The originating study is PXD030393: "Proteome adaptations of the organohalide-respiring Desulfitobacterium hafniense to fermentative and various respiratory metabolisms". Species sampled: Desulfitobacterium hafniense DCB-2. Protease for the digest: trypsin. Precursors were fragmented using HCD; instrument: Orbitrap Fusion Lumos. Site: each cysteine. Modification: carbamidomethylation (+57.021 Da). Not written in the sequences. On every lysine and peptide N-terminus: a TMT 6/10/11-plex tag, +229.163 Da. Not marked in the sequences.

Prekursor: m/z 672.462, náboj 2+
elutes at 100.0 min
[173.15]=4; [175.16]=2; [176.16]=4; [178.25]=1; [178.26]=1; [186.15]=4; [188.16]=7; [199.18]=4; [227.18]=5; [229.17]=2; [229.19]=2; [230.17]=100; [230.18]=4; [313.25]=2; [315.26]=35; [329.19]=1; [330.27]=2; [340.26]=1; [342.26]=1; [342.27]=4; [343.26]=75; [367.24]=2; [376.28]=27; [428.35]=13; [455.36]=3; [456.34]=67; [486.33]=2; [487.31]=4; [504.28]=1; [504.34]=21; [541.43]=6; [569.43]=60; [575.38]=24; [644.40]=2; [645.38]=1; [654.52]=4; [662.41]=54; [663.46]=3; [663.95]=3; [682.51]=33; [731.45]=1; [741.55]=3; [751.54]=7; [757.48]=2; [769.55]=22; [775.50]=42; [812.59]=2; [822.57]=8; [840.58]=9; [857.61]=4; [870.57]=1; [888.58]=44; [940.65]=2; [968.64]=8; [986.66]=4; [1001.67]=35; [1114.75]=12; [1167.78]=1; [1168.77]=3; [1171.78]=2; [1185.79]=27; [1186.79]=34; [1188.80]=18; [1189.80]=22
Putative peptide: LILLSAQK
Est. probability: 99%
Mods: only the fixed ones | Elemental formula: C57[13C]8H116N12[15N]2O15 | Monoisotopic mass: 1342.8954 Da | Explained intensity: 81% | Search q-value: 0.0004 | Protein match: Lon protease (lon, B8FVH1) | Protein positions: 45-52 | Order not shown by the fragments: none
Fragment ions:
internal IL-CO 199.18
internal IL 227.18
intact tag 230.17
a1 315.26
internal ILL 340.26
b1 343.26
y1 376.28
a2 428.35
b2 456.34
y2-H2O 486.33
y2-NH3 487.31
y2 504.34
a3 541.43
b3 569.43
y3 575.38
y4-H2O 644.40
y4-NH3 645.38
a4 654.52
y4 662.41
precursor-H2O 2+ 663.46
precursor-NH3 2+ 663.95
b4 682.51
a5 741.55
b5-H2O 751.54
y5-H2O 757.48
b5 769.55
y5 775.50
a6 812.59
b6-H2O 822.57
b6 840.58
y6-H2O 870.57
y6 888.58
a7 940.65
b7 968.64
y7 1001.67